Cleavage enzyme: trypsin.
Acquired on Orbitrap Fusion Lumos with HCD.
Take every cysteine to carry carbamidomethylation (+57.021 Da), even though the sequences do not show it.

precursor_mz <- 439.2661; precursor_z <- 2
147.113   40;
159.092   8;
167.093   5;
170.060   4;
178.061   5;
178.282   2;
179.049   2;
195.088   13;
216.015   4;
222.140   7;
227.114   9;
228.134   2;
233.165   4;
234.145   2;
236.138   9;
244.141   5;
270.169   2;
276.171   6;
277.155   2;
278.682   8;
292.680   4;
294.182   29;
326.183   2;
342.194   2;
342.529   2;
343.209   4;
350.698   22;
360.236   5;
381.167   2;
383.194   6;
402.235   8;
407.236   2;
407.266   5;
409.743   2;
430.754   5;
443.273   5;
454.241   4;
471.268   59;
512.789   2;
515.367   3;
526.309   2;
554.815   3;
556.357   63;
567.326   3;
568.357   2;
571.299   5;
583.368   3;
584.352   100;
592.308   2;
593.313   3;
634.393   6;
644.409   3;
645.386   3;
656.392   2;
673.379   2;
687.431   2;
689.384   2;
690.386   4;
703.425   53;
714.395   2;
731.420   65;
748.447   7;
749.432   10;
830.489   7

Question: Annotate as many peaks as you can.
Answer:
y1 +K 147.113
y2 +F 294.182
y3 +L 407.266
y5 +VQ 634.393
b2 +SR 244.141
b3 +V 343.209
b4 +Q 471.268
b4^2 236.138
b5 +L 584.352
b5^2 292.680
b6 +F 731.420
y2-H2O 276.171
y2-NH3 277.155
b2-NH3 227.114
b3-NH3 326.183
b4-NH3 454.241
b5-NH3 567.326
b6-NH3 714.395
a4 443.273
a5 556.357
a6 703.425
parent-NH3^2 430.754
internal-VQ 228.134

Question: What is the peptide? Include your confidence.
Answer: SRVQLFK
Est. probability: 0.99
Not ruled out: -

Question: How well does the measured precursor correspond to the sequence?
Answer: We calculate m/z 439.2663, so the error is -0.6 ppm.

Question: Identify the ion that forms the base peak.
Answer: The peak at m/z 584.352 comes from b5, that is, the first 5 residues (SRVQL), charge 1+.

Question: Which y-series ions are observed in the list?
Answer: y1, y2, y3 and y5.

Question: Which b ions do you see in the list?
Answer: b2, b3, b4, b5 and b6.